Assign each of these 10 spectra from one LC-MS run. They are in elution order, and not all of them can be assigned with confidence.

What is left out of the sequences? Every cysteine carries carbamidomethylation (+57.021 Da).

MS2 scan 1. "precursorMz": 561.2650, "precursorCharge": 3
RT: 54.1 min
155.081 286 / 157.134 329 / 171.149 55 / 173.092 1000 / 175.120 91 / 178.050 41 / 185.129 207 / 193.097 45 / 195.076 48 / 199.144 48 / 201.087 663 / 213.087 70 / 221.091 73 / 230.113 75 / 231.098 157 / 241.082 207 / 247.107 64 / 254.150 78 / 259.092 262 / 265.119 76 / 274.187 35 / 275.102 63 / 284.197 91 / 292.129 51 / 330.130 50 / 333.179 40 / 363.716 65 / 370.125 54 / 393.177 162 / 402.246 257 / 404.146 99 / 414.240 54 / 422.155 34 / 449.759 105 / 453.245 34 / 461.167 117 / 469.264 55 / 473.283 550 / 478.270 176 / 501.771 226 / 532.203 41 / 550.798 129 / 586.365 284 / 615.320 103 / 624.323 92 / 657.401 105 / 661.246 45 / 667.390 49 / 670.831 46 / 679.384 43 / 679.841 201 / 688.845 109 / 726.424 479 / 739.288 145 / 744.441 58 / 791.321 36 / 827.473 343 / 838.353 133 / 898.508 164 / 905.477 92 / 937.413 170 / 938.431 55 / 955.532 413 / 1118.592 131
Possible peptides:
1. QYEEEPPENYKVR as its M+1 isotope | moderate, 80%
Marked peaks: {"175.12": "y1", "274.19": "y2", "275.10": "b2-NH3", "292.13": "b2", "393.18": "a3", "404.15": "b3-NH3", "453.25": "y7++", "501.77": "y8++", "532.20": "b4-H2O", "661.25": "b5-H2O", "679.38": "y5", "905.48": "y7"}

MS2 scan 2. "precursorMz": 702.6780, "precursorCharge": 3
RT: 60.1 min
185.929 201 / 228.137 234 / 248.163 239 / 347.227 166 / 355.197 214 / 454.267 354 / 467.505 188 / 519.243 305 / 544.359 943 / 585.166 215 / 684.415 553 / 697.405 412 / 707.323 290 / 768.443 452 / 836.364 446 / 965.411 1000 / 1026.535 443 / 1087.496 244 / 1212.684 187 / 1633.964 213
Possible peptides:
1. VREAAGLAGSNIEESTGEEGK as its M+2 isotope | high, 90%
Modified residues: none
Matched intensity: 49%
Bond coverage: 7 of 20
Species: Aquifex aeolicus
Marked peaks: {"228.14": "NI internal", "519.24": "y5", "697.41": "b7", "707.32": "y7", "768.44": "b8", "836.36": "y8", "965.41": "y9", "1026.54": "b11"}

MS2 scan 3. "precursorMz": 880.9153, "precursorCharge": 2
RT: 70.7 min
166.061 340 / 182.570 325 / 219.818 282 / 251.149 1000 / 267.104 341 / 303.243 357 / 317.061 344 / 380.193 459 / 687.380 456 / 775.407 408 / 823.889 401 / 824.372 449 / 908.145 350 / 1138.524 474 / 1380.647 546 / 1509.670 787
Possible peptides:
1. IHEENDFTSPLASGSR as its M+1 isotope | high, 85%
Modified residues: none
Matched intensity: 50%
Bond coverage: 4 of 15
Species: Aquifex aeolicus
Marked peaks: {"251.15": "b2", "380.19": "b3", "687.38": "y7", "823.89": "y15++", "1380.65": "y13", "1509.67": "y14"}

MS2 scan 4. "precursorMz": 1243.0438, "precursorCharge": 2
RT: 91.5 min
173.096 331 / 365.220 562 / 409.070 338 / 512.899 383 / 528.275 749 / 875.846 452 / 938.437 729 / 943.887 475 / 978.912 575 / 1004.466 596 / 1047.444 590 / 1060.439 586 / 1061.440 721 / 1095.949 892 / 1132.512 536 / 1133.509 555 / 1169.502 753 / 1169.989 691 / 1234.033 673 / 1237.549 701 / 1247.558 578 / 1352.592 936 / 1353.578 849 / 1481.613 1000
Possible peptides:
1. TGEEEVRHPSDDEPFCAYAFK as its M+1 isotope | high, 90%
Modified residues: only the fixed ones
Matched intensity: 64%
Bond coverage: 8 of 20
Species: Aquifex aeolicus
Marked peaks: {"365.22": "y3", "528.28": "y4", "938.44": "b8", "978.91": "b17++", "1060.44": "b18++", "1095.95": "b19++", "1132.51": "y9", "1133.51": "y9 isotope", "1169.50": "b20++", "1234.03": "precursor-NH3++", "1237.55": "b11", "1247.56": "y10", "1352.59": "b12", "1481.61": "b13"}

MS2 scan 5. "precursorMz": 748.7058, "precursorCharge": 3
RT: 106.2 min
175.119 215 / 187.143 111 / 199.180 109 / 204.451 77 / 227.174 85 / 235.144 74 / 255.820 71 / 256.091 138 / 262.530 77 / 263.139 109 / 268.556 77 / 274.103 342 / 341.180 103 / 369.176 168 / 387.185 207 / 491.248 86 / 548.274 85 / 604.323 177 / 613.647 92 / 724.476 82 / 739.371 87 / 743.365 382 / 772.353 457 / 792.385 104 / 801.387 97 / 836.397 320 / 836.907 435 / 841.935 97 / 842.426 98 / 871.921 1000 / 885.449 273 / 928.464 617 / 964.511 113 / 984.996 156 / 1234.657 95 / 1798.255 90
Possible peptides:
1. GDTLLAADYDKDYIEEVRR as its M+2 isotope | high, 90%
Modified residues: none
Matched intensity: 60%
Bond coverage: 8 of 18
Species: Aquifex aeolicus
Marked peaks: {"175.12": "y1", "199.18": "LL-CO internal", "227.17": "LL internal", "256.09": "b3-H2O", "274.10": "b3", "369.18": "b4-H2O", "387.19": "b4", "604.32": "y9++", "739.37": "b8-H2O", "743.37": "y11++", "836.40": "y13++", "871.92": "y14++", "928.46": "y15++", "964.51": "y7", "985.00": "y16++"}

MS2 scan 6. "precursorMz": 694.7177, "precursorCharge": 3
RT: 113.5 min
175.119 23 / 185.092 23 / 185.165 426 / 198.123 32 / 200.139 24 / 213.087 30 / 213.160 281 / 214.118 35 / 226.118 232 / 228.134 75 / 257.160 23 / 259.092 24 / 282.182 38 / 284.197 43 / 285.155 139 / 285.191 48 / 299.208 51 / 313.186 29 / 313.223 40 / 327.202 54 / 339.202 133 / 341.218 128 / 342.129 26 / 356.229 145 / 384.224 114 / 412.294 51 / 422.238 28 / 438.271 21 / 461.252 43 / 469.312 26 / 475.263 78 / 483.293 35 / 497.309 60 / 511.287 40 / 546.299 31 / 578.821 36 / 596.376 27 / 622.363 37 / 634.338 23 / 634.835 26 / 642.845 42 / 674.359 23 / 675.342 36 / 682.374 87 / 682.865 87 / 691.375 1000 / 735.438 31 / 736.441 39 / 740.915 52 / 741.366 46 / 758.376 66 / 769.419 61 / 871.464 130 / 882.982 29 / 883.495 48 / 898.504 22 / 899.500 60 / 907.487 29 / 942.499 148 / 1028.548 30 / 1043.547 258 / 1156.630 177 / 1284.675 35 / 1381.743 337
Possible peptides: no peptide assigned

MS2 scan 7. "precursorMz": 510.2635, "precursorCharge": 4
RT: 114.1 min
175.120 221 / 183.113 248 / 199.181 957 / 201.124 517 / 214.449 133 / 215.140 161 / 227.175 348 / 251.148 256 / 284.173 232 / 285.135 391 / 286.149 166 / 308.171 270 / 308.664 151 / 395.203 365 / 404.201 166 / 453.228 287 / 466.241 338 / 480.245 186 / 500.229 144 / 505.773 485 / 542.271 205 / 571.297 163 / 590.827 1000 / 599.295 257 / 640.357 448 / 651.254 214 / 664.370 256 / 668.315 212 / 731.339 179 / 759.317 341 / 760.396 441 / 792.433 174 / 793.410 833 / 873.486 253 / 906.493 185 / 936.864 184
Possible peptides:
1. FHSVAGCVGIHLYEALHK | very high, 99%
Modified residues: only the fixed ones
Precursor mass error: -0.3 ppm
Matched intensity: 45%
Bond coverage: 9 of 17
Species: Aquifex aeolicus
Marked peaks: {"284.17": "y2", "285.14": "b2", "308.17": "GIH internal", "395.20": "HSVA internal", "453.23": "b4-H2O", "505.77": "y8++", "542.27": "b5", "571.30": "a6", "590.83": "y10++", "599.30": "b6", "640.36": "y11++", "759.32": "b7", "760.40": "y6", "873.49": "y7"}

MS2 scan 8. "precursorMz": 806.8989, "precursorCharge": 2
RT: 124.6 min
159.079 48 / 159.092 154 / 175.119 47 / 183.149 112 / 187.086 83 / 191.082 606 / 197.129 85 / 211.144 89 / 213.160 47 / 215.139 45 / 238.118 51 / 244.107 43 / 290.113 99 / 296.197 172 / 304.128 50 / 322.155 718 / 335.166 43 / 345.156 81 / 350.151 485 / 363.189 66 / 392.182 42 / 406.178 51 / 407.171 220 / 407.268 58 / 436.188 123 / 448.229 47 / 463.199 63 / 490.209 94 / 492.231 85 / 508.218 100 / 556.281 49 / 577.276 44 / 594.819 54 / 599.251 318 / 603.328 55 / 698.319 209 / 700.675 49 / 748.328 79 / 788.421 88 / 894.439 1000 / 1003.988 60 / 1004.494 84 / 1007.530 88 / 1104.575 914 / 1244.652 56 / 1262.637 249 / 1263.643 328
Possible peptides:
1. YWGTPIPVVYCEK as its M+1 isotope | very high, 99%
Modified residues: only the fixed ones
Matched intensity: 73%
Bond coverage: 8 of 12
Species: Aquifex aeolicus
Marked peaks: {"159.09": "imm W", "183.15": "PI-CO internal", "197.13": "PV internal", "211.14": "PI internal", "244.11": "WG internal", "296.20": "PVV internal", "322.16": "a2", "345.16": "WGT internal", "350.15": "b2", "407.17": "b3", "407.27": "PIPV internal", "436.19": "y3", "490.21": "b4-H2O", "508.22": "b4", "599.25": "y4", "698.32": "y5", "894.44": "y7", "1007.53": "y8", "1104.58": "y9", "1262.64": "y11", "1263.64": "y11 isotope"}

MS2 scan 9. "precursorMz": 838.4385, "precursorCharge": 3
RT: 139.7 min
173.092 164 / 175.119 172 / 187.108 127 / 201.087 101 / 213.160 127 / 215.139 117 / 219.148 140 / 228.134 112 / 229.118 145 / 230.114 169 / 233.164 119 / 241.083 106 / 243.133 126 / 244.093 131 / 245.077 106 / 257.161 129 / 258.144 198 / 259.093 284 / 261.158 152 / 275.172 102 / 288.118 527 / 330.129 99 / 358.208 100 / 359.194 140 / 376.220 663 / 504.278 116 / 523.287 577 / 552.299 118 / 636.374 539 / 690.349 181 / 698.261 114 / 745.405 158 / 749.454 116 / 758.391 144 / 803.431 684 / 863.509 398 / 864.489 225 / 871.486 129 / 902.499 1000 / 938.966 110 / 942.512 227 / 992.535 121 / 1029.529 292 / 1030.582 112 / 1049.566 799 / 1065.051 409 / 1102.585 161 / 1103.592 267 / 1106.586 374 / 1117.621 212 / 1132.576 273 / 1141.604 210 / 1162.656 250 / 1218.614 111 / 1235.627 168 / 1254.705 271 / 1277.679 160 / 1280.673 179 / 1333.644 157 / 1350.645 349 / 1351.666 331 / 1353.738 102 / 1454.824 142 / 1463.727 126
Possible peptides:
1. KFLDEGIVFIDENENILFTQK as its M+1 isotope | very high, 99%
Modified residues: none
Matched intensity: 59%
Bond coverage: 15 of 20
Species: Aquifex aeolicus
Marked peaks: {"213.16": "IV internal", "228.13": "NI internal", "229.12": "LD internal", "230.11": "TQ internal", "233.16": "FL-CO internal", "244.09": "EN internal", "245.08": "DE internal", "257.16": "y2-H2O", "258.14": "y2-NH3", "261.16": "FL internal", "275.17": "y2", "358.21": "y3-H2O", "359.19": "y3-NH3", "376.22": "y3", "504.28": "b4", "523.29": "y4", "636.37": "y5", "690.35": "b6", "749.45": "y6", "803.43": "b7", "863.51": "y7", "902.50": "b8", "938.97": "b16++", "992.54": "y8", "1049.57": "b9", "1106.59": "y9", "1162.66": "b10", "1218.61": "y10-NH3", "1235.63": "y10", "1277.68": "b11", "1333.64": "y11-NH3", "1350.65": "y11", "1463.73": "y12"}

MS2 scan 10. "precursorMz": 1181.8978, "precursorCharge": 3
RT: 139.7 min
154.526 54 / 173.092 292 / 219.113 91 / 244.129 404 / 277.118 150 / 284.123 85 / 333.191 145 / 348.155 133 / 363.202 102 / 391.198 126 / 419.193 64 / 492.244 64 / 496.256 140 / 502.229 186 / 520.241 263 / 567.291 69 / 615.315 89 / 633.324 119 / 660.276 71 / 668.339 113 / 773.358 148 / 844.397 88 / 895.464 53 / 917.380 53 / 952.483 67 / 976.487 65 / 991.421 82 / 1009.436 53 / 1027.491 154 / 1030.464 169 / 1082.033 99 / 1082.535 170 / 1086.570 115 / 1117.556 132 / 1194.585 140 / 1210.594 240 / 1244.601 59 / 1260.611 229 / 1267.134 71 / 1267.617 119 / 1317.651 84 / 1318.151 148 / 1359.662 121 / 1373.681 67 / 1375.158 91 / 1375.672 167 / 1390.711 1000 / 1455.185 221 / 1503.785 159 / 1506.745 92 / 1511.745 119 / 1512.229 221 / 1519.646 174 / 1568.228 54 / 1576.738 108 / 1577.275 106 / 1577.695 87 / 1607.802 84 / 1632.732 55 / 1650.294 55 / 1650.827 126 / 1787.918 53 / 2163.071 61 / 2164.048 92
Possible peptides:
1. TAAFEICDTLGEAPDYHFIPVGNAGNITAYWK as its M+2 isotope | very high, 99%
Modified residues: only the fixed ones
Matched intensity: 71%
Bond coverage: 21 of 31
Species: Aquifex aeolicus
Marked peaks: {"173.09": "b2", "219.11": "AF internal", "244.13": "b3", "277.12": "FE internal", "284.12": "APD internal", "333.19": "y2", "348.16": "AFE internal", "363.20": "a4", "391.20": "b4", "419.19": "AAFE internal", "492.24": "a5", "496.26": "y3", "502.23": "b5-H2O", "520.24": "b5", "567.29": "y4", "615.32": "b6-H2O", "633.32": "b6", "660.28": "PDYHF internal", "668.34": "y5", "773.36": "PDYHFI internal", "895.46": "y7", "952.48": "y8", "991.42": "b9-H2O", "1009.44": "b9", "1082.03": "y19++", "1082.54": "y19++ isotope", "1117.56": "y20++", "1194.59": "y11", "1210.59": "y22++", "1267.13": "y23++", "1317.65": "y24++", "1318.15": "y24++ isotope", "1373.68": "y13-NH3", "1375.16": "y25++", "1375.67": "y25++ isotope", "1390.71": "y13", "1455.19": "y26++", "1503.79": "y14", "1511.75": "y27++", "1787.92": "y16", "2163.07": "y19"}

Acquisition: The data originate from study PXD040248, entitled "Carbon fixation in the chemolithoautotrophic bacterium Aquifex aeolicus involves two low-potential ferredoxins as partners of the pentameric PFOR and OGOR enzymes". Organism of origin: Aquifex aeolicus. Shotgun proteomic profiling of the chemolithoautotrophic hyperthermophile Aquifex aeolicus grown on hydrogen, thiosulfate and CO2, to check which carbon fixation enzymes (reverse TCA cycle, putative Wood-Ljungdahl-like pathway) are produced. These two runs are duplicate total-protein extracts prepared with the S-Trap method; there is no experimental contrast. Proteolytic enzyme: trypsin. Spectra were recorded on Q Exactive using HCD fragmentation.